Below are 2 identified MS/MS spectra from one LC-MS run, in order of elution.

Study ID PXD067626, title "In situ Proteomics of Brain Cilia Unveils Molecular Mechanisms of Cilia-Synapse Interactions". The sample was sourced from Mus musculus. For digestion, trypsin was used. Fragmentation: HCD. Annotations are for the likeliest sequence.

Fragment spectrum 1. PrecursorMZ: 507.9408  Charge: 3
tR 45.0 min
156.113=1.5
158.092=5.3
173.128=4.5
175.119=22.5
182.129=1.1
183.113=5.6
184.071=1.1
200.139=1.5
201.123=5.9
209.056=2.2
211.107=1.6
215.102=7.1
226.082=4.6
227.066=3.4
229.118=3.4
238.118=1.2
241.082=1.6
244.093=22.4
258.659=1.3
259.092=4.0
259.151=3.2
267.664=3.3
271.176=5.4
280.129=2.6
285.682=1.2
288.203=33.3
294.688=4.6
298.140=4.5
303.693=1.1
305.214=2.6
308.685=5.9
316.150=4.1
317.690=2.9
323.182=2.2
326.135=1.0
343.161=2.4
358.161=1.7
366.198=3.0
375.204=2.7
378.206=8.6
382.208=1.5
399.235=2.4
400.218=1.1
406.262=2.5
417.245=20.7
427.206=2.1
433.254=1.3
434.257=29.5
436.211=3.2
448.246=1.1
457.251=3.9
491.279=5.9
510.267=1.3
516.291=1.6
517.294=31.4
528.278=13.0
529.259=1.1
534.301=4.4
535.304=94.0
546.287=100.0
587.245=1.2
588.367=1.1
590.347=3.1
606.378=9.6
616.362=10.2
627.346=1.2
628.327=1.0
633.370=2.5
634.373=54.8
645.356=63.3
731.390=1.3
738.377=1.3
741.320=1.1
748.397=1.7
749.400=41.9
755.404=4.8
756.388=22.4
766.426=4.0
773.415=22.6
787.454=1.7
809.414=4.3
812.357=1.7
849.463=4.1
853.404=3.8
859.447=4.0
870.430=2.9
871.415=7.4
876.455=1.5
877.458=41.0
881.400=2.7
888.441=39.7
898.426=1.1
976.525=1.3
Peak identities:
175.119 y1
288.203 y2
417.245 y3
546.287 y4
645.356 y5
323.182 y5++
773.415 y6
888.441 y7
434.257 b1
535.304 b2
634.373 b3
749.400 b4
877.458 b5
976.525 b6
158.092 y1-NH3
271.176 y2-NH3
399.235 y3-H2O
400.218 y3-NH3
528.278 y4-H2O
529.259 y4-NH3
627.346 y5-H2O
628.327 y5-NH3
755.404 y6-H2O
756.388 y6-NH3
378.206 y6-H2O++
870.430 y7-H2O
871.415 y7-NH3
436.211 y7-NH3++
517.294 b2-H2O
616.362 b3-H2O
731.390 b4-H2O
859.447 b5-H2O
406.262 a1
606.378 a3
849.463 a5
173.128 internal-TV-CO
183.113 internal-TV-H2O
201.123 internal-TV
211.107 internal-VE-H2O
215.102 internal-VD
229.118 internal-VE
241.082 internal-EE-H2O
244.093 internal-DQ
259.092 internal-EE
298.140 internal-TVD-H2O
316.150 internal-TVD
343.161 internal-VDQ
358.161 internal-VEE
305.214 cleaved tag
Top hit: [TMTpro]-ETVDQVEELR
P(correct): 0.99
Next best: -
Molecular formula: C58[13C]7H109N15[15N]2O24
Bond coverage: 9 of 9
Protein's organism: Mus musculus

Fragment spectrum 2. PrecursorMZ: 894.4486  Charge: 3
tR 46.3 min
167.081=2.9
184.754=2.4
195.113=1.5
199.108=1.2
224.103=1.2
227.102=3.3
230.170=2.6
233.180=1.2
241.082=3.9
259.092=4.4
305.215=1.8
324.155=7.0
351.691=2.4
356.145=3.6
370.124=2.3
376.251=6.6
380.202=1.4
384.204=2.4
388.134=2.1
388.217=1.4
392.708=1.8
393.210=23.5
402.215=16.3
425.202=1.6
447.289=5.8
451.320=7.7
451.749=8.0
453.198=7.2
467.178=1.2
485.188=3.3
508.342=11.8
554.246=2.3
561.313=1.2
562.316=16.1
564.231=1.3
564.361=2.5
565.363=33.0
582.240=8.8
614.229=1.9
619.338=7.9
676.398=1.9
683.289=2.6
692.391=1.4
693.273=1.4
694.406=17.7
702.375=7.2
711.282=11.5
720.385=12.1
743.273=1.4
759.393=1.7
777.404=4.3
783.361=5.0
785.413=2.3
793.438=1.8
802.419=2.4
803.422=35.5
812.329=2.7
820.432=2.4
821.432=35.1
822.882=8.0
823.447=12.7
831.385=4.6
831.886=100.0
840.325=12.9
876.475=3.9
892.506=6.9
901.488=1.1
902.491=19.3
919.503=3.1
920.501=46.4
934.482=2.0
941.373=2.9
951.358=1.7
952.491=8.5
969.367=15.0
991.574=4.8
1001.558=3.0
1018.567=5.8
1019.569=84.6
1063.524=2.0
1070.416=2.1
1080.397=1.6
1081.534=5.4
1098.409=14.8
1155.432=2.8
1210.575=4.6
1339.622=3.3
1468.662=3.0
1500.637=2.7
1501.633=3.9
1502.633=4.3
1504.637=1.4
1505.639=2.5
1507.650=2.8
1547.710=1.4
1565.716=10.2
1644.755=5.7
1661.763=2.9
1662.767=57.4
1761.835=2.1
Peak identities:
451.320 y1
508.342 y2
565.363 y3
694.406 y4
823.447 y5
952.491 y6
1081.534 y7
1210.575 y8
1339.622 y9
1468.662 y10
1565.716 y11
783.361 y11++
1662.767 y12
831.886 y12++
1761.835 y13
376.251 b1
447.289 b2
562.316 b3
619.338 b4
720.385 b5
821.432 b6
920.501 b7
1019.569 b8
676.398 y4-H2O
934.482 y6-H2O
1063.524 y7-H2O
1547.710 y11-H2O
1644.755 y12-H2O
822.882 y12-H2O++
702.375 b5-H2O
803.422 b6-H2O
902.491 b7-H2O
1001.558 b8-H2O
692.391 a5
793.438 a6
892.506 a7
991.574 a8
195.113 internal-PP
199.108 internal-PE-CO
227.102 internal-PE
241.082 internal-EE-H2O
259.092 internal-EE
324.155 internal-PPE
356.145 internal-PEE
370.124 internal-EEE-H2O
388.134 internal-EEE
453.198 internal-PPEE
485.188 internal-PEEE
582.240 internal-PPEEE
614.229 internal-PEEEE
711.282 internal-PPEEEE
743.273 internal-PEEEEE
305.215 cleaved tag
Top hit: [TMTpro]-AADGTTVVPPEEEEEEEGGK[TMTpro]
P(correct): 0.99
Next best: -
Molecular formula: C101[13C]14H183N23[15N]4O45
Bond coverage: 19 of 19
Protein's organism: Mus musculus